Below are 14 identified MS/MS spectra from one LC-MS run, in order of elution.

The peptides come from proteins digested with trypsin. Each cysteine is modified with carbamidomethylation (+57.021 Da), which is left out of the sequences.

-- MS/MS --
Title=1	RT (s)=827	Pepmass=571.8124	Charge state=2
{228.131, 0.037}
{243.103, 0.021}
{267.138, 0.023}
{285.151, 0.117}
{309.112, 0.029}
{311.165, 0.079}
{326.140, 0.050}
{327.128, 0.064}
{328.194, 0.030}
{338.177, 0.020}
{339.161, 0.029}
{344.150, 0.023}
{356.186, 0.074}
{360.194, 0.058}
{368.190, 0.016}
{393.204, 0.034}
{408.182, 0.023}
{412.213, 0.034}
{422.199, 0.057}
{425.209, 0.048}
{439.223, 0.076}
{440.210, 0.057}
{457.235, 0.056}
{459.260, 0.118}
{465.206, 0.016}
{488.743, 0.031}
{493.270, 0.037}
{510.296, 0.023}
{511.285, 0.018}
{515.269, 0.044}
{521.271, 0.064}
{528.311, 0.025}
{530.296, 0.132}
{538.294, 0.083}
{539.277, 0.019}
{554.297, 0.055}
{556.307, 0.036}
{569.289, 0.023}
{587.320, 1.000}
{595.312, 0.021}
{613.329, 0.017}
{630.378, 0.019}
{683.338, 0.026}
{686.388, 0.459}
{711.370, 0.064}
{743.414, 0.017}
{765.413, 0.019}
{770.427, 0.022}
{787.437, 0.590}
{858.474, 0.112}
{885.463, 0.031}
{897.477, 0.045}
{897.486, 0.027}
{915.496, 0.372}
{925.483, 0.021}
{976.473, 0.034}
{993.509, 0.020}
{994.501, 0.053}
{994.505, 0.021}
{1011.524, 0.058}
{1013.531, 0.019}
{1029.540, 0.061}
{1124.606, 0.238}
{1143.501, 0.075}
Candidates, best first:
* LNGATVGAVANR [99%]
Cleavages seen: 9 of 11; Neutral mass: 1141.610 Da
Fragment ions:
228.13 b2
267.14 b3-H2O
285.15 b3
328.19 a4
338.18 b4-H2O
339.16 b4-NH3
356.19 b4
360.19 y3
439.22 b5-H2O
440.21 b5-NH3
457.24 b5
459.26 y4
515.27 y11^2
528.31 a6
530.30 y5
538.29 b6-H2O
539.28 b6-NH3
556.31 b6
587.32 y6
595.31 b7-H2O
613.33 b7
686.39 y7
765.41 b9-H2O
770.43 y8-NH3
787.44 y8
858.47 y9
897.49 y10-H2O
915.50 y10
1011.52 y11-H2O
1029.54 y11

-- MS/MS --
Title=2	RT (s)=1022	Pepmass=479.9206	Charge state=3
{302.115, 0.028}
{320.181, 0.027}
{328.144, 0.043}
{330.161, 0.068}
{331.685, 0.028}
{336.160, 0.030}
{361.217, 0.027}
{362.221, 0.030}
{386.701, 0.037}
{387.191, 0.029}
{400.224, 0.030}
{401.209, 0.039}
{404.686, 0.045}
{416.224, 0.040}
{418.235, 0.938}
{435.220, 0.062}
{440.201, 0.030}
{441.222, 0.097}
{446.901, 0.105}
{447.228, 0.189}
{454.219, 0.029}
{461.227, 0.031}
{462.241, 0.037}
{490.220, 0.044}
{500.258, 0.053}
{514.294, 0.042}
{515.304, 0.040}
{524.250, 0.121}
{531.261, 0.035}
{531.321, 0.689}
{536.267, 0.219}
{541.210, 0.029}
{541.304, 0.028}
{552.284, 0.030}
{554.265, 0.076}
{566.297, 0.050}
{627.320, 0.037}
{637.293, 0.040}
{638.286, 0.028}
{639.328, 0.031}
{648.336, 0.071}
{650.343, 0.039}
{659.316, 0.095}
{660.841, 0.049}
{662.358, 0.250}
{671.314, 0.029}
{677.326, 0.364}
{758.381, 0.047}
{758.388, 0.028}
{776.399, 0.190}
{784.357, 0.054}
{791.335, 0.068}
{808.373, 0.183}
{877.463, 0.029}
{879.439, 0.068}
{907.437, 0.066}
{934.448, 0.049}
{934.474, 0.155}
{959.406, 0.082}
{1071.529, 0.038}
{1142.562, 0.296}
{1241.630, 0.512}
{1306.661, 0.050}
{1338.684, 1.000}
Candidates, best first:
* VPVAHGSQMIGSVR [99%]
Cleavages seen: 10 of 13; Neutral mass: 1436.740 Da
Fragment ions:
331.69 y6^2
361.22 y3
386.70 y7-H2O^2
400.22 y4-H2O
401.21 y4-NH3
418.24 y4
446.90 y13^3
454.22 b9^2
462.24 int(PVAHG)
514.29 y5-NH3
531.32 y5
536.27 y10^2
648.34 b7
660.84 y13-H2O^2
662.36 y6
758.39 b8-H2O
776.40 b8
879.44 a9
907.44 b9
934.47 y9
1071.53 y10
1142.56 y11
1241.63 y12
1338.68 y13

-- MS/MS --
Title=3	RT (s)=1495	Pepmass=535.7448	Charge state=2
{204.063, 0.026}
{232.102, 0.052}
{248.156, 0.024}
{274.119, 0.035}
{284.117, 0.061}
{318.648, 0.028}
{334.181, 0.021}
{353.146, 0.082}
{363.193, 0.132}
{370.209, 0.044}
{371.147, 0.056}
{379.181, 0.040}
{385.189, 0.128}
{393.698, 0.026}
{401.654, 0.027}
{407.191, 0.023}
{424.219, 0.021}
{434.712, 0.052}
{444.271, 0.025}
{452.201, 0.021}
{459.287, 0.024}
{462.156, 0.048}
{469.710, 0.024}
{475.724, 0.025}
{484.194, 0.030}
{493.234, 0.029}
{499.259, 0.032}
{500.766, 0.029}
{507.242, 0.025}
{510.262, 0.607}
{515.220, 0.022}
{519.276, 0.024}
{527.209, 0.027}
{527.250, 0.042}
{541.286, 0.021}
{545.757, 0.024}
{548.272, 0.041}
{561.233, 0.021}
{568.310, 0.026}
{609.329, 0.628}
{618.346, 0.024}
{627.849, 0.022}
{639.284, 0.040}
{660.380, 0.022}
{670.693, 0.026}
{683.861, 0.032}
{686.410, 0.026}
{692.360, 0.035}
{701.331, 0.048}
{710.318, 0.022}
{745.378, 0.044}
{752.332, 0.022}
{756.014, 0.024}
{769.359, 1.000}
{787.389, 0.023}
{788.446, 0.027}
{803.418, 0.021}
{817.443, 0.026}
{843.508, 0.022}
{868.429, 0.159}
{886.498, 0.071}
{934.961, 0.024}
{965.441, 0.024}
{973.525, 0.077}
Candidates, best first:
* DSVCVFSTR [99%]
Cleavages seen: 5 of 8; Neutral mass: 1069.475 Da
Fragment ions:
284.12 b3-H2O
363.19 y3
385.19 y6^2
434.71 y7^2
462.16 b4
469.71 y8-NH3^2
493.23 y4-NH3
510.26 y4
561.23 b5
609.33 y5
752.33 y6-NH3
769.36 y6
868.43 y7

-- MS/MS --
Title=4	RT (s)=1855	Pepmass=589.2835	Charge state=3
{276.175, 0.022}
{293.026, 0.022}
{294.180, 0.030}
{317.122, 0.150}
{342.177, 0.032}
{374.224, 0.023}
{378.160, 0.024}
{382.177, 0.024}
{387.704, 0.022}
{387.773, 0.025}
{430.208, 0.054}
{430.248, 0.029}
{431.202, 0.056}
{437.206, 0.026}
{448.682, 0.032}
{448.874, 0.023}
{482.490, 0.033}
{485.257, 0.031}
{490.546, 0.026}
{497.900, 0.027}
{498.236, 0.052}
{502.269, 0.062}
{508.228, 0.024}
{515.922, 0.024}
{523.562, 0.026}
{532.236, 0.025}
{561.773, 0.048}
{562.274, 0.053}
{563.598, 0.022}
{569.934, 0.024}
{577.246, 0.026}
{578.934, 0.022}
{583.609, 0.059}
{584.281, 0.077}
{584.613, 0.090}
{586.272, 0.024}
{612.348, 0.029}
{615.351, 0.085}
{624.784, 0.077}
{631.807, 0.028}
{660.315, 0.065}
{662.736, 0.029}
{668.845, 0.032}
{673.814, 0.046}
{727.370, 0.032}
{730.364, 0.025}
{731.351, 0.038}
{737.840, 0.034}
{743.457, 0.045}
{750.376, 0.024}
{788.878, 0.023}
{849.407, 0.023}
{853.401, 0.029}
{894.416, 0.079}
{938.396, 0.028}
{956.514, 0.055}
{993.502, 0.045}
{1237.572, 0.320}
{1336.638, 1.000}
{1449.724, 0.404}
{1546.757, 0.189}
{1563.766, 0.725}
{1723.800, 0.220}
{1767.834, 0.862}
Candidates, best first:
* AMNIVDEDGNRYIAGK [90%]
Cleavages seen: 6 of 15; Neutral mass: 1764.829 Da
Fragment ions:
317.12 b3
430.21 b4
561.77 y10^2
562.27 y10^2 iso1
583.61 parent-NH3^3
660.32 y12-NH3^2
993.50 y9
1237.57 y11
1336.64 y12
1449.72 y13
1563.77 y14

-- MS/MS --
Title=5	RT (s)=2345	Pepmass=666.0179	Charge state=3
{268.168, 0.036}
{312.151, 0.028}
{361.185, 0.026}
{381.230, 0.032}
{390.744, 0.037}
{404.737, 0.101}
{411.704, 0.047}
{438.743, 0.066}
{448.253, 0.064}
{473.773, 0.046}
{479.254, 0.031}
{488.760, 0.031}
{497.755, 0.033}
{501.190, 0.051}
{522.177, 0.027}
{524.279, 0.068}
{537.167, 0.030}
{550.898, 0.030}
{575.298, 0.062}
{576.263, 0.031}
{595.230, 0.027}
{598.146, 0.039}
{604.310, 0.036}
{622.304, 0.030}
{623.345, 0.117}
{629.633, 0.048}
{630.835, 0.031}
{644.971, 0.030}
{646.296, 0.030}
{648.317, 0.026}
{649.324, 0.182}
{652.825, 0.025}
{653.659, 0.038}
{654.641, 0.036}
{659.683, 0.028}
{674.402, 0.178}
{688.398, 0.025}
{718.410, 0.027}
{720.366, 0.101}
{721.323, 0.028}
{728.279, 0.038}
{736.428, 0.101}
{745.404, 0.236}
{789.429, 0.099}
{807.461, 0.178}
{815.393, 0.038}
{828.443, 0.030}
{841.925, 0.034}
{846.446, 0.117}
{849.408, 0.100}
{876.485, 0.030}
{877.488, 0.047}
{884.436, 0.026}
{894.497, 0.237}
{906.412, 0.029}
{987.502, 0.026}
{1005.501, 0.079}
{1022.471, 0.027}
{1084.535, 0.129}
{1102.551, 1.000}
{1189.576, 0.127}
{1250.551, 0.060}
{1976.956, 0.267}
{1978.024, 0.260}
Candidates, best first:
* VVSHTVIASPSEDTEIALK [90%]
Cleavages seen: 8 of 18; Neutral mass: 1995.032 Da
Fragment ions:
438.74 b9-H2O^2
524.28 b5
604.31 b12^2
622.30 y12-NH3^2
623.35 b6
652.83 b13-H2O^2
674.40 y6
718.41 b7-H2O
736.43 b7
789.43 y7
807.46 b8
876.49 b9-H2O
894.50 b9
987.50 y9-H2O
1005.50 y9
1084.54 y10-H2O
1102.55 y10
1189.58 y11

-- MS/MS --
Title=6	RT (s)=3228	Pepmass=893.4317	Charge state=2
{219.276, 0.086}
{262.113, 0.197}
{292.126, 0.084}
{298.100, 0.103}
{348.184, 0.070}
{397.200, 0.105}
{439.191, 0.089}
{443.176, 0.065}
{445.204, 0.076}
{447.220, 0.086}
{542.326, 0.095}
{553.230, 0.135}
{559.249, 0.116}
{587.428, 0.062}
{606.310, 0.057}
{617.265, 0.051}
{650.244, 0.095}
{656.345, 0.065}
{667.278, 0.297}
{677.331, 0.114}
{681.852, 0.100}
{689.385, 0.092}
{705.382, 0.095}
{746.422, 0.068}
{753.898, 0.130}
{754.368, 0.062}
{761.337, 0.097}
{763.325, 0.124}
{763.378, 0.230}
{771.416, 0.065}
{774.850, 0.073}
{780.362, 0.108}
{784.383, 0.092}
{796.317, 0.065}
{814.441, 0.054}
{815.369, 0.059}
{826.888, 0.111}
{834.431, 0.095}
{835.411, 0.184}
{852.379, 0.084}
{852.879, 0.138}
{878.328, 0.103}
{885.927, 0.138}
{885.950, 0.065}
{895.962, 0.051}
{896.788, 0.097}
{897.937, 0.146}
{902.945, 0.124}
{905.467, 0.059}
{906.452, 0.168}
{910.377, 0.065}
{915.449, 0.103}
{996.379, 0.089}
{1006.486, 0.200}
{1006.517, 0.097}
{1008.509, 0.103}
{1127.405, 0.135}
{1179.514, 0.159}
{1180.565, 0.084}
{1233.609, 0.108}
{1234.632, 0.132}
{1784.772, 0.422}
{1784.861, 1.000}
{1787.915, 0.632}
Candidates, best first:
* FNYQNITAEVSADSVK [90%]
Cleavages seen: 7 of 15; Neutral mass: 1784.849 Da
Fragment ions:
553.23 b4
606.31 y6
667.28 b5
705.38 y7
754.37 y14-NH3^2
780.36 b6
834.43 y8
905.47 y9
1006.52 y10
1180.57 b10
1233.61 y12

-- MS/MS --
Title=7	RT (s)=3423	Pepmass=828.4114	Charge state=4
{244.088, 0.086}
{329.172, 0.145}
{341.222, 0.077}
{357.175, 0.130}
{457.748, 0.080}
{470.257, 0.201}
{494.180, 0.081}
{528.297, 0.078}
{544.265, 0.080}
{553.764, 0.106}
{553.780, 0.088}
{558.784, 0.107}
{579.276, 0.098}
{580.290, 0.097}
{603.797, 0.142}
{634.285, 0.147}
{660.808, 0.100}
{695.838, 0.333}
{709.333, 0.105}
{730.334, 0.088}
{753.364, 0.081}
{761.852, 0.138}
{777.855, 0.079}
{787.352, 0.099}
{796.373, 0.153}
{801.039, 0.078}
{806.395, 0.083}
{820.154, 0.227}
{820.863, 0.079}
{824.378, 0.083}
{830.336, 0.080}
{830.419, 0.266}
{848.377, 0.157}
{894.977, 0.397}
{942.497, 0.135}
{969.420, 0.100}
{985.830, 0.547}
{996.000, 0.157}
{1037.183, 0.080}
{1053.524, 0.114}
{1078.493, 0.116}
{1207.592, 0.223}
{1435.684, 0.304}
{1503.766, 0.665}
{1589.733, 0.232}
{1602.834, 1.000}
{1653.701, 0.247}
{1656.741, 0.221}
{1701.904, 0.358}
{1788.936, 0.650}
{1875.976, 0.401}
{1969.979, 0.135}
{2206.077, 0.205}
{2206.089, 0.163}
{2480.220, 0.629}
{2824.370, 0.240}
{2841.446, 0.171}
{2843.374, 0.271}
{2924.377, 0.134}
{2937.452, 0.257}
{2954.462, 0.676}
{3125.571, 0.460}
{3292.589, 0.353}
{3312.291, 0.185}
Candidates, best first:
* ADGIITKNEYTNDSSVVLTDVVKPGDTMEAK [99%]
Cleavages seen: 15 of 30; Neutral mass: 3309.616 Da
Fragment ions:
244.09 b3
357.18 b4
470.26 b5
544.27 b10-H2O^2
579.28 y5
603.80 b11^2
695.84 y13^2
709.33 b13-H2O^2
761.85 b14^2
796.37 b15-H2O^2
848.38 y8
894.98 y17^2
942.50 b9
996.00 y19^2
1435.68 b13
1503.77 y14
1602.83 y15
1701.90 y16
1788.94 y17
1875.98 y18
2206.09 y21
2480.22 y23-H2O
2824.37 y26-NH3
2937.45 y27-NH3
2954.46 y27

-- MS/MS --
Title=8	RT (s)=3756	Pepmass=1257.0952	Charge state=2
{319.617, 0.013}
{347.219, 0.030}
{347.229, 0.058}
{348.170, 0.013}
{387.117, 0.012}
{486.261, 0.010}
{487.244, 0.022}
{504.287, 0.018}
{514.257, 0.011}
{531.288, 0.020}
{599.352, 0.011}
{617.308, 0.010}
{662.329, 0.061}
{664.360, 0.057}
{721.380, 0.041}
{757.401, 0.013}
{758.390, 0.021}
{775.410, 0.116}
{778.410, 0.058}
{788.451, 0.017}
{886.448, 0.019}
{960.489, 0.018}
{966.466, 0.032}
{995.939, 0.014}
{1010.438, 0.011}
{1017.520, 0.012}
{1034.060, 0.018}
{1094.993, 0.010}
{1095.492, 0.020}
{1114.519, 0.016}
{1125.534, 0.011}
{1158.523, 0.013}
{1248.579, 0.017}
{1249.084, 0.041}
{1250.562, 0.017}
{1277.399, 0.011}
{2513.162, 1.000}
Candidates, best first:
* VINGFMIQGGCPDGTGMGGPGYSIK [90%]
Cleavages seen: 10 of 24; Neutral mass: 2512.176 Da
Fragment ions:
347.23 y3
514.26 b5-NH3
531.29 b5
662.33 b6
664.36 y6
721.38 y7
757.40 b7-H2O
758.39 b7-NH3
775.41 b7
778.41 y8
886.45 b8-NH3
960.49 b9
966.47 y10
1017.52 b10
1248.58 parent-NH3^2
1249.08 parent-NH3^2 iso1

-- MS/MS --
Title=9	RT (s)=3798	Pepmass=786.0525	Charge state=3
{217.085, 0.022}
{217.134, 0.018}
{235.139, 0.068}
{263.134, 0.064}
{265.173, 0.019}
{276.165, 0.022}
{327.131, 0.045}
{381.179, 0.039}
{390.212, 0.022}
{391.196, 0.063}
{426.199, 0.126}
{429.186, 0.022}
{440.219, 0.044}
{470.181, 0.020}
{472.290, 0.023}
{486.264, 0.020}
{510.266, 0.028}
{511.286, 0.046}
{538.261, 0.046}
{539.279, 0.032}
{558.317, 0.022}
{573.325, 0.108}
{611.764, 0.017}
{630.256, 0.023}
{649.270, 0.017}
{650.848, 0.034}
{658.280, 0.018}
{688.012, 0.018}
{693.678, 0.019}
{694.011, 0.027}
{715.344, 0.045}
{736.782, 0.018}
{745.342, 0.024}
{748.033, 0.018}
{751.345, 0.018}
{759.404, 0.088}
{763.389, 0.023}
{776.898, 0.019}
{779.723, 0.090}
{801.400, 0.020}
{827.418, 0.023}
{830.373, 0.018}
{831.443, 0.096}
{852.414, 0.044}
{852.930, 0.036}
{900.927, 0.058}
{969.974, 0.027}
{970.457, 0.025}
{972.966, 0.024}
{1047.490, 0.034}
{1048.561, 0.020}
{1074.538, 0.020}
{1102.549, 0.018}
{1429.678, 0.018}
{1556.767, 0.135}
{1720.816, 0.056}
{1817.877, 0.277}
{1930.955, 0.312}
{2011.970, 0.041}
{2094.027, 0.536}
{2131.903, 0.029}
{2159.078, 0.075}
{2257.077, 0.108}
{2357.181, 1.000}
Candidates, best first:
* VYYLNFKPEQDEAWQNLAK [99%]
Cleavages seen: 9 of 18; Neutral mass: 2355.136 Da
Fragment ions:
235.14 a2
263.13 b2
327.13 int(YY)
390.21 int(NFK)
391.20 int(YLN)
426.20 b3
429.19 int(WQN)
511.29 a4
538.26 int(YLNF)
539.28 b4
573.33 y5
759.40 y6
852.41 y14^2
900.93 y15-NH3^2
1074.54 y9
1556.77 y13
1817.88 y15
1930.96 y16
2094.03 y17
2257.08 y18

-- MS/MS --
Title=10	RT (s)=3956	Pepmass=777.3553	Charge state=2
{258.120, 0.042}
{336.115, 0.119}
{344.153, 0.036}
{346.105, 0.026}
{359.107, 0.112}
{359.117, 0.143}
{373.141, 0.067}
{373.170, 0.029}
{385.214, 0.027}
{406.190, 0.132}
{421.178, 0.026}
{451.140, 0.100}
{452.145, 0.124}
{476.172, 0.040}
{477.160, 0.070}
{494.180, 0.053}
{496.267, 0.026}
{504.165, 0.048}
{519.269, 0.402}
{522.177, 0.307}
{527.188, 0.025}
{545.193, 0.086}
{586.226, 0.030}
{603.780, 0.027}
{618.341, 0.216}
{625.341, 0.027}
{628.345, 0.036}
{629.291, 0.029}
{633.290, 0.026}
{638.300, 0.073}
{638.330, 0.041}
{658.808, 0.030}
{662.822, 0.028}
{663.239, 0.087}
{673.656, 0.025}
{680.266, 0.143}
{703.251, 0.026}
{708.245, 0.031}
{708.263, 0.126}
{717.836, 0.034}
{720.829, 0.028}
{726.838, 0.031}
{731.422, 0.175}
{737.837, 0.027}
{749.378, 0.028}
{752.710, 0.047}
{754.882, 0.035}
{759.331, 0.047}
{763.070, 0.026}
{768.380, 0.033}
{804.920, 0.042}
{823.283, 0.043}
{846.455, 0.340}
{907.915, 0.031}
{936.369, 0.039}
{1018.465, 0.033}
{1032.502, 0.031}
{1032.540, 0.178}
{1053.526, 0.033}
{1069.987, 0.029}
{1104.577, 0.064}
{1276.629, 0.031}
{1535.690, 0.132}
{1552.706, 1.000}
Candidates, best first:
* YDGDAWDLVLDGSK [99%]
Cleavages seen: 9 of 13; Neutral mass: 1552.696 Da
Fragment ions:
336.12 b3
359.12 int(DGDA)
373.17 int(LDGS)
406.19 y4
451.14 b4
504.17 b5-H2O
519.27 y5
522.18 b5
618.34 y6
638.30 y12^2
680.27 a6
708.26 b6
731.42 y7
823.28 b7
846.46 y8
936.37 b8
1032.54 y9

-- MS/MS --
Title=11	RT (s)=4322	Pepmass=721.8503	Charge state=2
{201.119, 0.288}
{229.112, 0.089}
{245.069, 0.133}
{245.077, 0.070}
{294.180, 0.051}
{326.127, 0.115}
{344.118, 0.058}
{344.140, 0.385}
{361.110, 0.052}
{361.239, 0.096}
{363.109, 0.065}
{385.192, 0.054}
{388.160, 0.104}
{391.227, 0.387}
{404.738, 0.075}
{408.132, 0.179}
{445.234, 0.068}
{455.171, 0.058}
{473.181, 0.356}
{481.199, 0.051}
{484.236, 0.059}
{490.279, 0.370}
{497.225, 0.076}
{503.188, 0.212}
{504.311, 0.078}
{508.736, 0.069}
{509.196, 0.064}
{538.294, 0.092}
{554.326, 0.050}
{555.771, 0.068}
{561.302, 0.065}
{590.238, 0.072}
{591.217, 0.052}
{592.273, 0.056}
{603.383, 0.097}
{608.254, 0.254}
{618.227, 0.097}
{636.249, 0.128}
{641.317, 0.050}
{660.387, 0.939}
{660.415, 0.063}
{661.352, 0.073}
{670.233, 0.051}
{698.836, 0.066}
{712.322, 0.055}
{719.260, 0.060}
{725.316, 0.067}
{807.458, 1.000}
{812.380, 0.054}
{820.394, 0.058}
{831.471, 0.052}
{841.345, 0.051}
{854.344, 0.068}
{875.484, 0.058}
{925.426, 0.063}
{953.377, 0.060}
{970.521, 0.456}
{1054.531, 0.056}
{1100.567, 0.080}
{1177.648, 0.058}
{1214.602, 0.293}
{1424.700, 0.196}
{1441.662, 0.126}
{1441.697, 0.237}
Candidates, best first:
* DIDEYFGLETLK [99%]
Cleavages seen: 8 of 11; Neutral mass: 1441.686 Da
Fragment ions:
201.12 a2
245.08 int(DE)
326.13 b3-H2O
344.14 b3
361.24 y3
455.17 b4-H2O
473.18 b4
490.28 y4
603.38 y5
608.25 a5
618.23 b5-H2O
636.25 b5
660.39 y6
807.46 y7
970.52 y8
1214.60 y10

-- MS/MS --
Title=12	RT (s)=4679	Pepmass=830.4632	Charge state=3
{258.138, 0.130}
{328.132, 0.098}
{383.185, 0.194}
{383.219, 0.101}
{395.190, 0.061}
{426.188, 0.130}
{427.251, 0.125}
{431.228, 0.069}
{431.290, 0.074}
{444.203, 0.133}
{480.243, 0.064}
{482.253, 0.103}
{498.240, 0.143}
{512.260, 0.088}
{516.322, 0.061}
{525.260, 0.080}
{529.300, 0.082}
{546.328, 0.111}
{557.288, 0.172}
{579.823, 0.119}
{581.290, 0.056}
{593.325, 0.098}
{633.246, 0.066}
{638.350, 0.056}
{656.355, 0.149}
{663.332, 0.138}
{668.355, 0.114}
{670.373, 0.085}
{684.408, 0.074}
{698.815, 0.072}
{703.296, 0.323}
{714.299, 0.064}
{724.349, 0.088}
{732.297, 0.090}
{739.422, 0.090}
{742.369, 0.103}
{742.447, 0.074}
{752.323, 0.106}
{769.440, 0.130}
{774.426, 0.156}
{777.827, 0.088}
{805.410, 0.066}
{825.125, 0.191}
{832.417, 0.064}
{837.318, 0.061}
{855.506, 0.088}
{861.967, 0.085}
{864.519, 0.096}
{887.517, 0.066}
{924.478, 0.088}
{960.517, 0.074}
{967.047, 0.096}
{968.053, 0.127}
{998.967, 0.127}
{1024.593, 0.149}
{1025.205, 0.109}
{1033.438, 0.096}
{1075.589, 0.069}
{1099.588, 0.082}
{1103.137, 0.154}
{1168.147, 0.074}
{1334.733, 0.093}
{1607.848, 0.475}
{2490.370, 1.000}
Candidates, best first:
* VGEGTIVIISSVTGTTSEIVDGVKK [90%]
Cleavages seen: 10 of 24; Neutral mass: 2488.368 Da
Fragment ions:
426.19 b5-H2O
431.29 y4
444.20 b5
529.30 y5-NH3
546.33 y5
557.29 b6
579.82 y11-H2O^2
638.35 b7-H2O
656.36 b7
769.44 b8
864.52 b9-H2O
887.52 y8
967.05 y19^2
1075.59 y10
1334.73 y13
1607.85 y16

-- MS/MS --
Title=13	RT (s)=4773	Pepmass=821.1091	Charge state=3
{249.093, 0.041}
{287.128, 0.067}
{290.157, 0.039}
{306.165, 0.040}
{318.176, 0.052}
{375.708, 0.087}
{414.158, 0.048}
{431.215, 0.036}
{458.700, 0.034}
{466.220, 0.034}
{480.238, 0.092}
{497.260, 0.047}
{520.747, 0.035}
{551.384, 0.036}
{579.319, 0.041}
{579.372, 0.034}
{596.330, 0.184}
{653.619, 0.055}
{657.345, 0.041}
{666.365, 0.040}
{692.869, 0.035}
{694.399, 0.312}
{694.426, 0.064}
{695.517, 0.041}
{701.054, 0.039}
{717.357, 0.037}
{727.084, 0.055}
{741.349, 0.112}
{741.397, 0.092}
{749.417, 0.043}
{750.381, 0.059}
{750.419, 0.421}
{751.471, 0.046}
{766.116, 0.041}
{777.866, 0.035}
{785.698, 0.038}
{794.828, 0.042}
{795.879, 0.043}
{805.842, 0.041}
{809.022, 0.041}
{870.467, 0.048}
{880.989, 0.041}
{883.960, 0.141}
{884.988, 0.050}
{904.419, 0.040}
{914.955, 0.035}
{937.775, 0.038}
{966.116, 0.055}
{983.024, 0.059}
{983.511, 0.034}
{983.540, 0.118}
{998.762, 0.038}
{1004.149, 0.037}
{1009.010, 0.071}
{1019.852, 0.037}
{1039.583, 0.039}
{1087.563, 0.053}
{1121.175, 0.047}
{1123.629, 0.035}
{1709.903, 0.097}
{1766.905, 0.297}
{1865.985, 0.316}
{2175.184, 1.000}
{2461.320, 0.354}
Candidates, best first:
* TNAPIVVGLDPMLNYIPQHIQK [90%]
Cleavages seen: 10 of 21; Neutral mass: 2460.305 Da
Fragment ions:
287.13 b3
375.71 y6^2
480.24 b5-NH3
497.26 b5
579.32 b6-NH3
596.33 b6
692.87 y11^2
741.40 y12^2
750.42 y6
883.96 y15^2
983.02 y17^2
1039.58 y18^2
1123.63 y20^2
1709.90 y14
1766.91 y15
1865.99 y16
2175.18 y19
2461.32 parent

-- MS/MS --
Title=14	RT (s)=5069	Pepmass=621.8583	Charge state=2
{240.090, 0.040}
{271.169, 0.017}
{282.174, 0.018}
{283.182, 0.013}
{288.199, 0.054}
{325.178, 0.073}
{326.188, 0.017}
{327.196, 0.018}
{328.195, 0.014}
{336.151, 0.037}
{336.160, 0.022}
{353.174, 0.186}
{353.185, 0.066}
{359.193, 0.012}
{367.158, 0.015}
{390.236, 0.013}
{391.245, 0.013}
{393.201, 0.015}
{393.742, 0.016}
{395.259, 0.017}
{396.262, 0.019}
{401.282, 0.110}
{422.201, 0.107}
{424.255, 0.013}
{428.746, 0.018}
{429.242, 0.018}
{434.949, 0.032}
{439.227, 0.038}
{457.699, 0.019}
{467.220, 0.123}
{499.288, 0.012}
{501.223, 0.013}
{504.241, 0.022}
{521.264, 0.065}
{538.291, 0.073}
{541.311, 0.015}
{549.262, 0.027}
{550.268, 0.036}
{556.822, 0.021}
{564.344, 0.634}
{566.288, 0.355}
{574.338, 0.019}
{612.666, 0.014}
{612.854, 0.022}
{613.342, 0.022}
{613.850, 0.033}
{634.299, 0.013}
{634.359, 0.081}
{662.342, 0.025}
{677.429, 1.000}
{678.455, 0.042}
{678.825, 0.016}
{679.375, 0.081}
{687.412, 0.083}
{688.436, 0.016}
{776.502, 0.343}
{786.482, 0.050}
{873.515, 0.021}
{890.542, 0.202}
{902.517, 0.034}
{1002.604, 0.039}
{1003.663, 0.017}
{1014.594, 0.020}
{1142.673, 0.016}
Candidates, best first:
* [-17.0265]-QQLNVLYIIR [99%]
Cleavages seen: 6 of 9; Neutral mass: 1241.702 Da
Fragment ions:
271.17 y2-NH3
288.20 y2
336.15 b3-NH3
353.19 b3
390.24 int(LYI)
401.28 y3
439.23 a4
467.22 b4
538.29 a5
549.26 b5-NH3
564.34 y4
566.29 b5
612.85 parent-H2O^2
613.34 parent-NH3^2
662.34 b6-NH3
677.43 y5
679.38 b6
776.50 y6
873.52 y7-NH3
890.54 y7